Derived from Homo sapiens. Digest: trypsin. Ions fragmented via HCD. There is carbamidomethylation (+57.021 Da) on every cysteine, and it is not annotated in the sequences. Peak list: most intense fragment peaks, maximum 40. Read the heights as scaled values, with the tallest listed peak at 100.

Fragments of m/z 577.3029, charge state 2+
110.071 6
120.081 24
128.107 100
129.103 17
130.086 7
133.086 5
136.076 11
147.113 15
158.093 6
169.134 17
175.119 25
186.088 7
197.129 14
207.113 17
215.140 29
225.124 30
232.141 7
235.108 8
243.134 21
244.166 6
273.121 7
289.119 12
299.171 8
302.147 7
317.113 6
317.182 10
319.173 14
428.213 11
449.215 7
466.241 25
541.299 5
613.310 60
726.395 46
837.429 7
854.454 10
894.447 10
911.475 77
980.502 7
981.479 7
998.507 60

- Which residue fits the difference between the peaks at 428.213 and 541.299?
  For a gap of 113.086, the match is leucine or isoleucine (L/I), with residue mass 113.084.

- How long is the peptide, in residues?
  The peptide has 10 residues.

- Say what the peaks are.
  120.081 is Imm-F, 128.107 is a1, 158.093 is y1-NH3, 175.119 is y1, 186.088 is int(GQ), 207.113 is int(FS-CO), 215.140 is a2, 225.124 is b2-H2O, 232.141 is y2, 235.108 is int(FS), 243.134 is b2, 273.121 is int(SGQ), 299.171 is int(GQL), 302.147 is y3-NH3, 319.173 is y3, 428.213 is b4, 449.215 is y4-NH3, 466.241 is y4, 541.299 is b5, 613.310 is y5, 726.395 is y6, 837.429 is y7-NH3, 854.454 is y7, 894.447 is y8-NH3, 911.475 is y8, 980.502 is y9-H2O, 981.479 is y9-NH3, 998.507 is y9

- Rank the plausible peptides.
  [+42.0106]-ISGQLFFSGR (confidence 0.99)

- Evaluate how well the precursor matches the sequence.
  Calculation gives m/z 577.3037, hence an error of -1.3 ppm.